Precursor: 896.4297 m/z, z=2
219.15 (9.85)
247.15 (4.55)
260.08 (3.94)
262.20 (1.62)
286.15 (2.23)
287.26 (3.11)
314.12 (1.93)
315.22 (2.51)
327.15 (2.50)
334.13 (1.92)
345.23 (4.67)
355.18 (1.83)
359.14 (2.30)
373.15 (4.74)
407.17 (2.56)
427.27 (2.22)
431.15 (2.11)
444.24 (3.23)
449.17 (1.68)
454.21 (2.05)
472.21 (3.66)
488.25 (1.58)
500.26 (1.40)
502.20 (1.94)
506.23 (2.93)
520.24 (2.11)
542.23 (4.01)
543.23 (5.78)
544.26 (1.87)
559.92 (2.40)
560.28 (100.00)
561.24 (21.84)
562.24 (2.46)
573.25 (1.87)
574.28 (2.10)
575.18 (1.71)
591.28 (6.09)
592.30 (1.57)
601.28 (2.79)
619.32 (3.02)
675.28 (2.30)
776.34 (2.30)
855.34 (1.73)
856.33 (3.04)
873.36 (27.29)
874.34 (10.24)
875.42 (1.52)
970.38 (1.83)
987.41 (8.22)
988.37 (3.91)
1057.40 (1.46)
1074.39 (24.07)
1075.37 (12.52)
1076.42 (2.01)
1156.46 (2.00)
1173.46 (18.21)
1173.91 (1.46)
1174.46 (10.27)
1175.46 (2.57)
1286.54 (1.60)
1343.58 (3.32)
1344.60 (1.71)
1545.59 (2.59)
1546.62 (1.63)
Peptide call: FVSDGIVSNPTDPSNSR - very high
Modified residues: none
Monoisotopic mass: 1790.8435 Da
Mass error: +0.7 ppm
Explained intensity: 78%
Bonds covered: 12 of 16
From protein: Twin-arginine translocation pathway signal (Tery_3845, Q10XY7)
Protein's organism: Trichodesmium erythraeum
Peak identities: 262.20 [y2]; 560.28 [y5]; 675.28 [y6]; 776.34 [y7]; 873.36 [y8]; 987.41 [y9]; 1074.39 [y10]; 1173.46 [y11]; 1343.58 [y13]; 1545.59 [y15]; 247.15 [b2]; 334.13 [b3]; 449.17 [b4]; 506.23 [b5]; 619.32 [b6]; 359.14 [y3-NH3]; 542.23 [y5-H2O]; 543.23 [y5-NH3]; 855.34 [y8-H2O]; 856.33 [y8-NH3]; 431.15 [b4-H2O]; 601.28 [b6-H2O]; 219.15 [a2]; 591.28 [a6]; 544.26 [y5-NH3 iso1]; 561.24 [y5 iso1]; 874.34 [y8 iso1]; 988.37 [y9 iso1]; 1075.37 [y10 iso1]; 1344.60 [y13 iso1]; 1546.62 [y15 iso1]

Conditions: Species sampled: Trichodesmium erythraeum IMS101. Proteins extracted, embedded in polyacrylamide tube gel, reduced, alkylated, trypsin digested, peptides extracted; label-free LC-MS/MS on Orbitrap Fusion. Protease used: trypsin. Source instrument: Orbitrap Fusion. MS2 resolution: low (0.5 m/z tolerance).